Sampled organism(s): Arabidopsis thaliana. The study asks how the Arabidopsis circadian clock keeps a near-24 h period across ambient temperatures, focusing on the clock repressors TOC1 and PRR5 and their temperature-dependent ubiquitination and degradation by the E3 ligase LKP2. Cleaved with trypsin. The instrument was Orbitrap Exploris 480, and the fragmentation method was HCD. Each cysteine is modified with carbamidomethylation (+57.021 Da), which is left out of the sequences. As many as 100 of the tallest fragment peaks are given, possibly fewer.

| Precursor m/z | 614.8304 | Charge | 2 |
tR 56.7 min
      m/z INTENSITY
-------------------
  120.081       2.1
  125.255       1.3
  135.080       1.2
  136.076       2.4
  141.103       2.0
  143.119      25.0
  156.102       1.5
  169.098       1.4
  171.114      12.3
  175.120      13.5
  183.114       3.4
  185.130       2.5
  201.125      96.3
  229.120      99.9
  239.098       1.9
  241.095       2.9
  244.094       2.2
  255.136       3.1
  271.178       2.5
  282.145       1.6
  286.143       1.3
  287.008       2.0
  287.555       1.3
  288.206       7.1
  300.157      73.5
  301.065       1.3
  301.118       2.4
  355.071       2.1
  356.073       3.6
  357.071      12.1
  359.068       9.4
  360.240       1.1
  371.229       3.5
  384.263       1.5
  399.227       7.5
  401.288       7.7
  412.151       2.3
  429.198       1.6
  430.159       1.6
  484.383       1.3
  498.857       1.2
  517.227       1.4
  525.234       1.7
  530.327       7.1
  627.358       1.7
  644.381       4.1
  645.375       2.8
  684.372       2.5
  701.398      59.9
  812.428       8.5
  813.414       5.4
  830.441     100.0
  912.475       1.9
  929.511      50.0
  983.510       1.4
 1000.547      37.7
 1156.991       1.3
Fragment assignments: 175.120 (y1); 288.206 (y2); 401.288 (y3); 530.327 (y4); 644.381 (y5); 701.398 (y6); 830.441 (y7); 929.511 (y8); 1000.547 (y9); 229.120 (b2); 300.157 (b3); 399.227 (b4); 271.178 (y2-NH3); 384.263 (y3-NH3); 684.372 (y6-NH3); 812.428 (y7-H2O); 813.414 (y7-NH3); 912.475 (y8-NH3); 282.145 (b3-H2O); 201.125 (a2); 371.229 (a4); 143.119 (int. AV-CO); 171.114 (int. AV); 185.130 (int. LA); 244.094 (int. NE); 286.143 (int. VEG); 301.118 (int. EGN); 430.159 (int. EGNE)
Assignment: DLAVEGNEIIR (confidence 99%)
Modifications: none
Calculated monoisotopic mass: 1227.6459 Da
Matched intensity: 90%
Backbone bonds with an ion: 9 of 10
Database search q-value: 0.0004
Protein match: Ribulose bisphosphate carboxylase large chain (rbcL, O03042)
Protein positions: 436-446
Order taken from the database: D1-L2